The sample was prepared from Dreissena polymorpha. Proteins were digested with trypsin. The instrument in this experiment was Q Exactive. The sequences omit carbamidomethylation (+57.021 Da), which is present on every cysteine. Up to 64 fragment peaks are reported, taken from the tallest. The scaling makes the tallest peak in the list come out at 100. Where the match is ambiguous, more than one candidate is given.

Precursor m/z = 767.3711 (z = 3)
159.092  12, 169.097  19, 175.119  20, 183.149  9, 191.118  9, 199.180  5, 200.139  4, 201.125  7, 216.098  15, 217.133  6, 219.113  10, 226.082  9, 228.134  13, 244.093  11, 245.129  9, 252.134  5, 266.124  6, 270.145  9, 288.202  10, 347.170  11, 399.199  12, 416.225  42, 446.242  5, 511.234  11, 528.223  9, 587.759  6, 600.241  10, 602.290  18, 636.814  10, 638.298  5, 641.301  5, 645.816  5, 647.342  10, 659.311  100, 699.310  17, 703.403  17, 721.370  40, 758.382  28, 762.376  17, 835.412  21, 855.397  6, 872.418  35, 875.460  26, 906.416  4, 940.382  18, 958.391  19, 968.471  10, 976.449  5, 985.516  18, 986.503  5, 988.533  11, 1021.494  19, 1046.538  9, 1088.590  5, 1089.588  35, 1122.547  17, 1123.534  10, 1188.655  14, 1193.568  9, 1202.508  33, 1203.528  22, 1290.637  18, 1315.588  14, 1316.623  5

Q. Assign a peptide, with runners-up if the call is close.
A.
1. FADEHVN(+0.98)GSPFLLNVGGEPSGR (95%)

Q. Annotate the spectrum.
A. y7 = 659.311, y4 = 416.225, y9 = 872.418, b11 = 1202.508, y8 = 758.382, y1 = 175.119, b9 = 958.391, y6 = 602.290, b9-H2O = 940.382, b6 = 699.310, b12 = 1315.588, internal LN = 228.134, y4-NH3 = 399.199, internal GGE = 244.093, b5 = 600.241, b2 = 219.113, y10-NH3 = 968.471, internal GGE-H2O = 226.082, a2 = 191.118, b10++ = 528.223, internal PF = 245.129, internal PF-CO = 217.133, y9-NH3 = 855.397, y7-H2O = 641.301, internal LN-CO = 200.139

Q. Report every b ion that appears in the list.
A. b2, b5, b6, b9, b10, b11 and b12.

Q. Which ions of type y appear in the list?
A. y1, y4, y6, y7, y8 and y9.

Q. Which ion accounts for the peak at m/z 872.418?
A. m/z 872.418, ion y9, the last 9 residues (NVGGEPSGR), charge 1+.